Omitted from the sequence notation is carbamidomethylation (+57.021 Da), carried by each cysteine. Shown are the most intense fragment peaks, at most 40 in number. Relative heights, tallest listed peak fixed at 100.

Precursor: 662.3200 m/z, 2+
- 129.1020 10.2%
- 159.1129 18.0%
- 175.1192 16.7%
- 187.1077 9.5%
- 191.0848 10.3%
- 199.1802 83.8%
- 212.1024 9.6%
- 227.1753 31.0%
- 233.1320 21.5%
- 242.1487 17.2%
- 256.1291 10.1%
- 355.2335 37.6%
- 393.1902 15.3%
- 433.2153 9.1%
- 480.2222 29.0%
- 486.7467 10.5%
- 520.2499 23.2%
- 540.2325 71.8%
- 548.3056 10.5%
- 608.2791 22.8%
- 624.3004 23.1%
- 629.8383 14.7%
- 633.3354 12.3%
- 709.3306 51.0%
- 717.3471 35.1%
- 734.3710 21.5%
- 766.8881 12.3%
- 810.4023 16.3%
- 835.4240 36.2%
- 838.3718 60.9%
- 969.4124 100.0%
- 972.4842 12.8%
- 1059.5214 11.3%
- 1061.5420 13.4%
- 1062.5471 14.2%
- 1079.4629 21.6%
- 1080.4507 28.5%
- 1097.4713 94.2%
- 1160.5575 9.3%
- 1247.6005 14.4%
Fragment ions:
y1: 175.1192
a2: 199.1802
b2: 227.1753
int. IQ: 242.1487
b3: 355.2335
y3: 393.1902
y4: 480.2222
y9-H2O^2: 540.2325
y5: 608.2791
y6: 709.3306
y7: 838.3718
y8: 969.4124
y9-H2O: 1079.4629
y9-NH3: 1080.4507
y9: 1097.4713
Peptide: IIQMETQSSMR
Certainty: secure
Precursor mass error: -5.1 ppm
Intensity explained: 64%
Backbone bonds with an ion: 8 of 10
Organism: Homo sapiens
Observed mass: 1322.625 Da
Order taken from the database: S9-M10

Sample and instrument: Biological source: Homo sapiens. Tandem mass spectra were obtained by HCD.